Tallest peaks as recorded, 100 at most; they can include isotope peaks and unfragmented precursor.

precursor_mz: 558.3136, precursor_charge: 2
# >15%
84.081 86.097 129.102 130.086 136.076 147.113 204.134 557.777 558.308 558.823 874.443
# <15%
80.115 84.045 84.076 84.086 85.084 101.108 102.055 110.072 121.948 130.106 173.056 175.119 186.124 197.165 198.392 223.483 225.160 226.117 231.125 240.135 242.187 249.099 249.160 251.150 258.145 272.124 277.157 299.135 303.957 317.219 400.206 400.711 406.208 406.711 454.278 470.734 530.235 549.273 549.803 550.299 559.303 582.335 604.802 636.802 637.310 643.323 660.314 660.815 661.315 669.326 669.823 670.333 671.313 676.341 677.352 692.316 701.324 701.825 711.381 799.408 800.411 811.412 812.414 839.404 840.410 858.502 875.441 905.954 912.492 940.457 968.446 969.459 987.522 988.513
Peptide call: KLYEQHLGK
Conf.: 99%
Mods: none | Elemental formula: C51H82N14O14 | Share of listed intensity explained: 52% | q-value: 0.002 | Residues whose order the peaks leave open: none
Fragment matches: immonium E-H2O at 84.05; immonium K-NH3 at 84.08; immonium K-NH3 M+1 at 85.08; immonium L/I at 86.10; a1 at 101.11; immonium E at 102.06; immonium H at 110.07; y1-H2O at 129.10; y1-NH3 at 130.09; y1-H2O M+1 at 130.11; immonium Y at 136.08; y1 at 147.11; y2-H2O at 186.12; y2 at 204.13; b2-NH3 at 225.16; b2 at 242.19; y3 at 317.22; b6++ at 400.21; b6++ M+1 at 400.71; y4 at 454.28; precursor-NH3++ at 549.80; precursor-NH3++ M+1 at 550.30; y5 at 582.34; y6 at 711.38; b6 at 799.41; b6 M+1 at 800.41; y7 at 874.44; y7 M+1 at 875.44; b7 at 912.49; y8 at 987.52

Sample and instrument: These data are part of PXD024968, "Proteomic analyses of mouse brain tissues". This one is from Mus musculus. The proteins underwent trypsin digestion. Note that the data were acquired on Q Exactive HF with HCD fragmentation.